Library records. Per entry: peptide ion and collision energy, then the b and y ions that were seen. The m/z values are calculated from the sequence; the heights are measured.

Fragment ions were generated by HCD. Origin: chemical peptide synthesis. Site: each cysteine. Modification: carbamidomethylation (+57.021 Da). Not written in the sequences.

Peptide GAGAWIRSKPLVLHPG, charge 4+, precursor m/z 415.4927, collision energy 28
129.066=38% [b2]
173.092=100% [y2]
186.087=4% [b3]
310.151=13% [y3]
366.724=36% [y7++]
423.235=6% [y4]
468.282=10% [y12+++]
491.961=10% [y13+++]
510.968=42% [y14+++]
522.303=17% [y5]
552.338=4% [y10++]
608.880=10% [y11++]
635.388=12% [y6]
701.919=15% [y12++]
732.440=20% [y7]
801.467=3% [y15++]

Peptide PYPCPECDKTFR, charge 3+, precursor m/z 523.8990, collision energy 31
175.119=5% [y1]
261.123=28% [b2]
276.169=1% [y4++]
322.187=2% [y2]
333.682=1% [y5++]
358.176=1% [b3]
413.697=3% [y6++]
423.235=6% [y3]
478.219=3% [y7++]
518.207=3% [b4]
526.745=70% [y8++]
551.330=12% [y4]
606.760=43% [y9++]
655.287=100% [y10++]
666.357=5% [y5]
736.818=13% [y11++]
744.302=1% [b6]
826.388=10% [y6]
955.430=4% [y7]
1052.483=91% [y8]
1212.514=4% [y9]

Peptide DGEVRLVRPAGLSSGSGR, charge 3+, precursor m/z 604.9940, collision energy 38
173.056=30% [b2]
175.119=69% [y1]
232.140=7% [y2]
275.633=4% [y6++]
302.098=53% [b3]
319.172=4% [y3]
376.194=28% [y4]
444.730=14% [y10++]
463.226=30% [y5]
463.264=16% [b8++]
522.781=23% [y11++]
550.258=87% [y6]
557.268=21% [b5]
572.315=36% [y12++]
575.820=9% [b11++]
628.857=93% [y13++]
632.362=11% [b12++]
663.342=17% [y7]
670.352=14% [b6]
675.878=16% [b13++]
719.394=6% [b14++]
720.363=63% [y8]
769.420=25% [b7]
791.401=35% [y9]
791.421=35% [b16++]
819.932=17% [b17++]
888.453=100% [y10]

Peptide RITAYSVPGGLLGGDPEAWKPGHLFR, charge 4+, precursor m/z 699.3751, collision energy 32
175.119=21% [y1]
315.180=3% [y5++]
322.187=4% [y2]
363.706=3% [y6++]
435.271=4% [y3]
442.277=8% [b4]
501.772=3% [b10++]
556.312=8% [y9++]
560.627=3% [y15+++]
605.341=8% [b5]
629.352=3% [y5]
636.336=3% [y18+++]
668.687=48% [y19+++]
669.359=100% [y11++]
690.365=8% [b20+++]
692.373=42% [b6]
726.405=66% [y6]
726.873=9% [y12++]
755.383=15% [y13++]
783.894=70% [y14++]
791.441=100% [b7]
840.436=47% [y15++]
854.500=15% [y7]
925.489=11% [y17++]
945.515=6% [b9]
954.000=13% [y18++]
1002.526=53% [y19++]
1002.537=53% [b10]
1040.579=9% [y8]
1111.616=8% [y9]
1115.621=15% [b11]
1337.711=10% [y11]

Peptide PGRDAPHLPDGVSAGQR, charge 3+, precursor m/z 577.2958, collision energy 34
155.081=2% [b2]
175.119=10% [y1]
249.127=3% [b5++]
297.653=8% [b6++]
360.199=3% [y3]
366.183=95% [b7++]
422.725=15% [b8++]
426.210=5% [b4]
431.236=4% [y4]
443.723=22% [y9++]
497.247=8% [b5]
500.265=3% [y10++]
518.268=19% [y5]
528.765=3% [b10++]
557.275=2% [b11++]
594.299=7% [b6]
606.810=2% [b12++]
617.337=4% [y6]
674.358=41% [y7]
714.355=3% [b15++]
731.358=31% [b7]
789.385=22% [y8]
816.914=2% [y16++]
844.442=17% [b8]
886.438=100% [y9]
999.522=3% [y10]
1056.522=1% [b10]

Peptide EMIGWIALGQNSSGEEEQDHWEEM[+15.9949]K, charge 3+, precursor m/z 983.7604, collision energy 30
261.090=80% [b2]
294.148=34% [y2]
423.191=20% [y3]
431.196=20% [b4]
552.233=29% [y4]
617.275=28% [b5]
730.359=18% [b6]
738.313=32% [y5]
801.396=7% [b7]
825.323=10% [y13++]
868.839=9% [y14++]
875.372=28% [y6]
914.480=6% [b8]
925.860=28% [y15++]
989.890=7% [y16++]
990.399=20% [y7]
1018.400=100% [y17++]
1074.942=52% [y18++]
1110.461=70% [y19++]
1167.003=28% [y20++]
1288.553=10% [y22++]
1376.542=8% [y10]

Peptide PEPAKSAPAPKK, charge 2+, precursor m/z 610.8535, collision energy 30
147.113=2% [y1]
227.103=34% [b2]
324.155=3% [b3]
372.261=10% [y3]
395.193=4% [b4]
413.761=3% [y8++]
497.806=100% [y10++]
523.287=3% [b5]
537.801=3% [b11++]
540.350=5% [y5]
562.327=5% [y11++]
610.320=5% [b6]
698.420=11% [y7]
826.515=6% [y8]
849.446=7% [b9]
897.552=5% [y9]
994.604=43% [y10]

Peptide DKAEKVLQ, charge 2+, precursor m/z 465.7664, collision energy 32
147.076=100% [y1]
244.129=76% [b2]
260.160=30% [y2]
315.166=54% [b3]
336.190=8% [b6++]
392.732=19% [b7++]
408.253=46% [y7++]
444.209=52% [b4]
487.324=26% [y4]
572.304=46% [b5]
616.366=35% [y5]
671.372=87% [b6]
687.404=98% [y6]
784.456=45% [b7]

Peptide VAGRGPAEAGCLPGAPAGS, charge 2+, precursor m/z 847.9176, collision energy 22
163.071=1% [y2]
171.113=1% [b2]
234.108=1% [y3]
331.161=100% [y4]
384.235=2% [b4]
402.198=6% [y5]
441.257=1% [b5]
459.220=1% [y6]
513.743=2% [b11++]
556.273=73% [y7]
570.285=4% [b12++]
609.347=3% [b7]
618.811=2% [b13++]
647.322=5% [b14++]
669.357=8% [y8]
682.841=18% [b15++]
731.367=3% [b16++]
734.354=1% [y16++]
738.389=6% [b8]
762.865=3% [y17++]
766.886=7% [b17++]
795.396=4% [b18++]
798.383=1% [y18++]
809.426=5% [b9]
829.387=1% [y9]
866.448=2% [b10]
886.409=2% [y10]
957.446=2% [y11]
1026.479=6% [b11]
1086.488=1% [y12]
1139.563=59% [b12]
1236.615=1% [b13]
1254.578=1% [y14]
1293.637=4% [b14]
1311.600=1% [y15]
1364.674=65% [b15]
1524.722=1% [y17]

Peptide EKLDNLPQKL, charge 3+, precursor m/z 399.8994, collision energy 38
132.102=36% [y1]
258.145=22% [b2]
260.197=100% [y2]
371.229=47% [b3]
388.255=9% [y3]
485.308=50% [y4]
486.256=5% [b4]
598.392=16% [y5]
600.299=16% [b5]